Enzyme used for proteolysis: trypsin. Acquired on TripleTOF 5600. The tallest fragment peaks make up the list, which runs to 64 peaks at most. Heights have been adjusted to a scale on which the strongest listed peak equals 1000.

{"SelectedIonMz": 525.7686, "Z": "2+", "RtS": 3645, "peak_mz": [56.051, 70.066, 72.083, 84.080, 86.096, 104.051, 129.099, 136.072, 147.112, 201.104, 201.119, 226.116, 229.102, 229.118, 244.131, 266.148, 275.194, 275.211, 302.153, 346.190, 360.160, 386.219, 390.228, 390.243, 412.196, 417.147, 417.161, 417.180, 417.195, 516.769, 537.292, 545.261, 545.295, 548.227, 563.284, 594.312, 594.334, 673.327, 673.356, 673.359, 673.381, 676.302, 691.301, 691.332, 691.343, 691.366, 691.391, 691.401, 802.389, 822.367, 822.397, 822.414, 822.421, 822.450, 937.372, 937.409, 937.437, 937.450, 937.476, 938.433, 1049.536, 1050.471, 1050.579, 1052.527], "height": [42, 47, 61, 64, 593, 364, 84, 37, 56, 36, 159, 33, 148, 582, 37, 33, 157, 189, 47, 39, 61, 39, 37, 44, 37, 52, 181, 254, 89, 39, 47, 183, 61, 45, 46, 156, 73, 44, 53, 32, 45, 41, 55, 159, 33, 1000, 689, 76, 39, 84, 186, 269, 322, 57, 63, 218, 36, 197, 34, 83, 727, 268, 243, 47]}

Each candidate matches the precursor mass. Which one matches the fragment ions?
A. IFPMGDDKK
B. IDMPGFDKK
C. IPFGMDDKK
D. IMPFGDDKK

B: IDMPGFDKK. Compare the matched b and y ions: 4 for A, 11 for B, 4 for C and 4 for D.

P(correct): 99%
Peak assignments: y6 at 691.37; imm(L/I) at 86.10; b2 at 229.12; imm(M) at 104.05; y7 at 822.42; internal-PGFD at 417.18; y8 at 937.45; y2 at 275.21; a2 at 201.12; internal-MP at 229.10; y1-H2O at 129.10; y5 at 594.33; imm(K-NH3) at 84.08; b3 at 360.16; y1 at 147.11; y4 at 537.29; imm(P) at 70.07; internal-PGF at 302.15; parent-H2O++ at 516.77; y6++ at 346.19; internal-DK at 244.13; y3 at 390.23; internal-MP-CO at 201.10; y6-H2O at 673.36